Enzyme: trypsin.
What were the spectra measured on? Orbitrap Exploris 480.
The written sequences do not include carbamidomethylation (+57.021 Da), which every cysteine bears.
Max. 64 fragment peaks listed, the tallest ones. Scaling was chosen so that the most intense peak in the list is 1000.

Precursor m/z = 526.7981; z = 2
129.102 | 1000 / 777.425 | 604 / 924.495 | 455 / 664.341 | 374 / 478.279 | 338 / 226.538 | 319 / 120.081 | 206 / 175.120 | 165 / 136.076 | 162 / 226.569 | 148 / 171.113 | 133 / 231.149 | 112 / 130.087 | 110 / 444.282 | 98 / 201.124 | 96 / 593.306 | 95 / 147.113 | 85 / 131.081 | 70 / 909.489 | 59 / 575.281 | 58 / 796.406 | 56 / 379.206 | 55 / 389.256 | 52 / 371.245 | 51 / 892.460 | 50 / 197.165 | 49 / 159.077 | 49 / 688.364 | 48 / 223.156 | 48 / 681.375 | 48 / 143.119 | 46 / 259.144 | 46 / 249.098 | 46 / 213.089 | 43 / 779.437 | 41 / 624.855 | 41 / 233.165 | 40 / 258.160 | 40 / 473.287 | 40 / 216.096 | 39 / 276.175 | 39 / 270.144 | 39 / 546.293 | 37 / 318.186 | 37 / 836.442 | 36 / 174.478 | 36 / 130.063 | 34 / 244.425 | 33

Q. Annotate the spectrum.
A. 120.081 [imm F]; 175.120 [y1]; 258.160 [b2-18]; 259.144 [b2-17]; 276.175 [b2]; 371.245 [b3-18]; 389.256 [b3]; 478.279 [y4]; 593.306 [y5]; 664.341 [y6]; 777.425 [y7]; 924.495 [y8]

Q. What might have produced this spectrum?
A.
- KFIADGVFR: almost certain
Likely co-fragmented peptide: SAGFLVDEGR/2 at m/z 525.76, with 159.077 [b2]; 216.096 [b3]; 575.281 [y5]; 688.364 [y6]; 892.460 [y8]